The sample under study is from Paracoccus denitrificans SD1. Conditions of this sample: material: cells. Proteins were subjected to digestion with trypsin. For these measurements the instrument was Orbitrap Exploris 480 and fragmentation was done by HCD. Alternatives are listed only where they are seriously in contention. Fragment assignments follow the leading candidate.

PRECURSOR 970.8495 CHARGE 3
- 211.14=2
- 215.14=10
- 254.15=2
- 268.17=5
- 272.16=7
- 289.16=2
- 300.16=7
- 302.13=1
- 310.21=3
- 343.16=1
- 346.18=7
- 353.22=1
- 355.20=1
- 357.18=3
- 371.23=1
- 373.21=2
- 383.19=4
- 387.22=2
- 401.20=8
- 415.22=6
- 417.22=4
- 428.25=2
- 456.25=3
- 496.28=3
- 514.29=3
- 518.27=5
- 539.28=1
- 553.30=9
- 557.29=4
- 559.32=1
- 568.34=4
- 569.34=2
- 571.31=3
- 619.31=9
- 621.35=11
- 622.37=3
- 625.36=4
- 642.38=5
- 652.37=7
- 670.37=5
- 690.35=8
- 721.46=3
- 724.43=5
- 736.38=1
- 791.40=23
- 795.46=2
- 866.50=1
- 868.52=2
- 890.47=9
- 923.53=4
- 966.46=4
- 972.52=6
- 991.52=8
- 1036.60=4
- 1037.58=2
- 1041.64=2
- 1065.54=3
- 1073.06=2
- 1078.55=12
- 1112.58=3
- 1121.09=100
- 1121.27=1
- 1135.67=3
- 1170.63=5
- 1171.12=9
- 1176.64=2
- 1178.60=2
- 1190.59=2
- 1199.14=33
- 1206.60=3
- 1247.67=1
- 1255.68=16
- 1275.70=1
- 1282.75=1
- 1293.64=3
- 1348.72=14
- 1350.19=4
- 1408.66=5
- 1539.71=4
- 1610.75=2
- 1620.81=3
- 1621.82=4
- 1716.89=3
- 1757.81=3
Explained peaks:
ion	m/z
y(4)	621.35
y(5) +D	736.38
y(7) +TE	966.46
y(8) +V	1065.54
y(9) +L	1178.60
y(14)	1716.89
y(16)²⁺ +AR	972.52
y(19)²⁺ +PAE	1121.09
y(20)²⁺ +V	1170.63
y(21)²⁺ +G	1199.14
y(22)²⁺ +L	1255.68
y(24)²⁺ +GE	1348.72
b(2) +TL	215.14
b(3) +G	272.16
b(4) +E	401.20
b(5) +L	514.29
b(6) +G	571.31
b(7) +V	670.37
y(19)-NH3²⁺	1112.58
b(3)-H2O	254.15
b(4)-H2O	383.19
b(5)-H2O	496.28
b(6)-H2O	553.30
b(7)-H2O	652.37
b(12)-H2O	1176.64
a(4)	373.21
a(7)	642.38
VPA internal	268.17
LGE internal	300.16
GELG internal	357.18
PELAQ internal	539.28
y(20)²⁺ isotope	1171.12
Top candidate: TLGELGVPAEARPELAQLVTEDWFLR, probability 0.99
Chemical formula: C132H208N34O40
Calculated monoisotopic mass: 2909.5287 Da
Precursor mass error: -0.7 ppm
Explained intensity: 60%
Bond coverage: 13 of 25
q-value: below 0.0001
Source protein: Iron-containing alcohol dehydrogenase (Pden_3210, A1B6Z7)
Taxon: Paracoccus denitrificans
Observed mass: 2909.527 Da